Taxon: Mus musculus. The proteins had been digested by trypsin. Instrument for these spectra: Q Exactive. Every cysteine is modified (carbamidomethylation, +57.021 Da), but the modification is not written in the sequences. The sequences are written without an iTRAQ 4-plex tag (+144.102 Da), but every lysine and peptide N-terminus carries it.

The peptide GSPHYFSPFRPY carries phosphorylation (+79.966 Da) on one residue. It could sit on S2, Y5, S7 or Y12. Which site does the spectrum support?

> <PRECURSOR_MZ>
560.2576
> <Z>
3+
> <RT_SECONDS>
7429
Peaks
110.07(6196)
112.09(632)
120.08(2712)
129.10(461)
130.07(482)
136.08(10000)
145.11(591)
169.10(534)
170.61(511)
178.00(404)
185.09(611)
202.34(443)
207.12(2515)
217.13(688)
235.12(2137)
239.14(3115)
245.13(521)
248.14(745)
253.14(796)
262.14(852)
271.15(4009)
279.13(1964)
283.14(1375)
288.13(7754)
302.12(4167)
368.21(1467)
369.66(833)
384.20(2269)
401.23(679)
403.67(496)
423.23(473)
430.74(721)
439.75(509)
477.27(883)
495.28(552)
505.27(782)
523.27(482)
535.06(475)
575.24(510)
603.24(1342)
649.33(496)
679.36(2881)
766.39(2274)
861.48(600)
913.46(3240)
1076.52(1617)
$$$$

Site: S2. Peptide: GS[Phospho]PHYFSPFRPY. ion(s): b4(2+) at 302.12, b4 at 603.24 and y8 at 1076.52 | fits: S2 | does not fit: Y5. b4(2+) at 302.12, y6 at 766.39 and y7 at 913.46: consistent with S2, not with S7. S2, not Y12, is consistent with b4(2+) at 302.12, y5 at 679.36 and y7 at 913.46.

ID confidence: 99%
Ions assigned: H immonium at 110.07, R-17 immonium at 112.09, F immonium at 120.08, Y immonium at 136.08, whole tag at 145.11, internal-SP at 185.09, internal-PH-28 at 207.12, internal-PF-28 at 217.13, internal-PH at 235.12, internal-PF at 245.13, b4-98(2+) at 253.14, b2-98 at 271.15, y2 at 279.13, y4-17(2+) at 283.14, b4(2+) at 302.12, b3-98 at 368.21, internal-PFR at 401.23, b4-98 at 505.27, a4 at 575.24, b4 at 603.24, y5 at 679.36, y6 at 766.39, y7 at 913.46, y8 at 1076.52